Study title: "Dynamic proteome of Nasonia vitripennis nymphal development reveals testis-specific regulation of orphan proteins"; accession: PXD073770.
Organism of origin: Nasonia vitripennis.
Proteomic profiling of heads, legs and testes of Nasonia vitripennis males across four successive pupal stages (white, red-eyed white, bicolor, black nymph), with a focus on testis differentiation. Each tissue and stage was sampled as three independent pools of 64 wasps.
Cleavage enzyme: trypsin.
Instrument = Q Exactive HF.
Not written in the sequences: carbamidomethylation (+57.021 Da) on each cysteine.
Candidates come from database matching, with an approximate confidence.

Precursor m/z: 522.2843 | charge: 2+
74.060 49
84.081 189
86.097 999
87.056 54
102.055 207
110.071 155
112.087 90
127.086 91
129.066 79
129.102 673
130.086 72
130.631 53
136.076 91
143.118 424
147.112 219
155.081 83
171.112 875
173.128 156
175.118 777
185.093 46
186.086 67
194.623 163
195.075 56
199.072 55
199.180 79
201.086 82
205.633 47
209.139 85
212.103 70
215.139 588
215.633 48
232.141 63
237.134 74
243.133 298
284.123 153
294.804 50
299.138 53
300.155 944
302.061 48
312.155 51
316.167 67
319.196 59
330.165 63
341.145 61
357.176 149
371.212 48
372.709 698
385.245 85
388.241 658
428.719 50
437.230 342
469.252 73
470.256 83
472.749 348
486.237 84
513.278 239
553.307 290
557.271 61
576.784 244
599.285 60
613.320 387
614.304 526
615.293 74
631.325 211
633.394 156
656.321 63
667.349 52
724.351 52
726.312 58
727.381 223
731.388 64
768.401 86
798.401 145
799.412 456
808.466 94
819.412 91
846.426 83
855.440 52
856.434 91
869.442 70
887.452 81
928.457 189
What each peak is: 175.118: y1 +R, 388.241: y3 +GR, 631.325: y6 +GAD, 316.167: y6(2+), 372.709: y7(2+) +I, 437.230: y8(2+) +E, 472.749: y9(2+) +A, 171.112: b2 +VA, 300.155: b3 +E, 470.256: b5 +IG, 656.321: b7 +AD, 869.442: b9 +GR, 371.212: y3-NH3, 486.237: y4-NH3, 613.320: y6-H2O, 614.304: y6-NH3, 727.381: y7-NH3, 855.440: y8-H2O, 428.719: y8-NH3(2+), 143.118: a2, 513.278: parent-H2O(2+), 201.086: int. AE, 215.139: int. EI-CO, 243.133: int. EI, 357.176: int. IGAD, 86.097: Imm-L/I, 102.055: Imm-E, 112.087: Imm-R-NH3
Best hit: VAEIGADGRR
Confidence: 99%
Formula: C42H74N16O15
Theoretical neutral mass: 1042.5520 Da
Error: +2.0 ppm
Matched intensity: 62%
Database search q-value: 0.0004
Species: Nasonia vitripennis
Residues the ladder does not order: A6-D7, G8-R9
Further peaks fit a co-eluting peptide: AGPGEPSEATNPHTAK (3+, m/z 521.92): 129.066: b2, 147.112: y1, 319.196: y3, 553.307: y5, 667.349: y6, 768.401: y7